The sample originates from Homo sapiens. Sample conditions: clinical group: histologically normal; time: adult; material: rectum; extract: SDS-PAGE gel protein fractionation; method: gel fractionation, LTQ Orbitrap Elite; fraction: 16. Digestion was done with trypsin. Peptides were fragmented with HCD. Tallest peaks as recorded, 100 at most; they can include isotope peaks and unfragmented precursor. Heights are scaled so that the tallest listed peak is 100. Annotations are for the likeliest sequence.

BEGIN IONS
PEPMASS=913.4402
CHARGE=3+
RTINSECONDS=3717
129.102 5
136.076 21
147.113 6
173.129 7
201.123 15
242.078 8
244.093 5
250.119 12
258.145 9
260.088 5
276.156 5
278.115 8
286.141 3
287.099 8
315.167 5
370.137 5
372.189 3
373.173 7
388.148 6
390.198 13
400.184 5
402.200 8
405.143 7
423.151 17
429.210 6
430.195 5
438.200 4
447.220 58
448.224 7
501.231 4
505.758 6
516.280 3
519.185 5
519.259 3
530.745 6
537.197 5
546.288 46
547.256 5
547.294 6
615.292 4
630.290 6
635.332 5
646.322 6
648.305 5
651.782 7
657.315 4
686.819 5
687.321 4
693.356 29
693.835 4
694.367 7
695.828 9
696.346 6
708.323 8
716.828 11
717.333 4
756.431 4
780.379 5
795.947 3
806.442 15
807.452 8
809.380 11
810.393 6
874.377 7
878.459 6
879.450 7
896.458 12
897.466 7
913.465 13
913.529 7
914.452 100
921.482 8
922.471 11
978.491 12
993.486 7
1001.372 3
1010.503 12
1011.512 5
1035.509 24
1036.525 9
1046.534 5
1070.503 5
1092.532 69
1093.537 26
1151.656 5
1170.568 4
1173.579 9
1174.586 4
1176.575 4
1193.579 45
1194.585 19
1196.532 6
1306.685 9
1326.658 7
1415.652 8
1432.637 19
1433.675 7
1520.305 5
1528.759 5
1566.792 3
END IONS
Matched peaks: y1 = 147.113; y2 = 276.156; y3 = 390.198; y4 = 447.220; y5 = 546.288; y6 = 693.356; y7 = 806.442; y8 = 921.482; y9 = 978.491; y10 = 1035.509; y11 = 1092.532; y12 = 1193.579; y13 = 1306.685; b2 = 201.123; b3 = 315.167; b4 = 402.200; b6 = 696.346; b8 = 896.458; b9 = 1010.503; b9^2 = 505.758; b10 = 1173.579; b13 = 1432.637; b13^2 = 716.828; y1-18 = 129.102; y2-18 = 258.145; y3-18 = 372.189; y3-17 = 373.173; y4-18 = 429.210; y4-17 = 430.195; b8-18 = 878.459; b9-17 = 993.486; b13-17^2 = 708.323; a2 = 173.129; GSD-18 internal = 242.078; NE internal = 244.093; NY-28 internal = 250.119; GSD internal = 260.088; NY internal = 278.115; GDL internal = 286.141; GGGD internal = 287.099; VGNE internal = 400.184; YGSD internal = 423.151; Imm-Y = 136.076; y4 13C = 448.224; y5 13C = 547.294; b13^2 13C = 717.333; y7 13C = 807.452; b8 13C = 897.466; b9 13C = 1011.512; y11 13C = 1093.537; b10 13C = 1174.586; y12 13C = 1194.585
Top candidate: ISNSR(cit)HTVNYGSDLTGGGDLFVGNEK (confidence 80%); or ISN(deam)SRHTVNYGSDLTGGGDLFVGNEK (confidence 20%)
Species: Homo sapiens
Measured neutral mass: 2737.299 Da